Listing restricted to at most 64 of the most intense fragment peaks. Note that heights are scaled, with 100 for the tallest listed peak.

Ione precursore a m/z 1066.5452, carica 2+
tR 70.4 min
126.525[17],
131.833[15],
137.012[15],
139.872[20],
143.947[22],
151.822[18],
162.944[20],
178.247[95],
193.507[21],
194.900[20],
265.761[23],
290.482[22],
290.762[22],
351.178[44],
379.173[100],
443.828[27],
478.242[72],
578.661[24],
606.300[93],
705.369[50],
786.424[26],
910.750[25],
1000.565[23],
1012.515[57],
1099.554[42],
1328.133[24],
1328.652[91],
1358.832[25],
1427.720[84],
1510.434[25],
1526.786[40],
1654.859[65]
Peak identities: 786.424 y8, 1012.515 y10 +PE, 1099.554 y11 +S, 1328.652 y14 +GTA, 1427.720 y15 +V, 1526.786 y16 +V, 1654.859 y17 +Q, 379.173 b4, 478.242 b5 +V, 606.300 b6 +Q, 705.369 b7 +V, 351.178 a4
Match: (+26)-AGSHVQVVGTASPEGGAALNQR, 0.35
Observed mass: 2131.076 Da

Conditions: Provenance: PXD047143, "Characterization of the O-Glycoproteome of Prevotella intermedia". In terms of species, the sample is from Prevotella intermedia ATCC 25611 = DSM 20706. Protease: trypsin. Instrument | Orbitrap Fusion Lumos.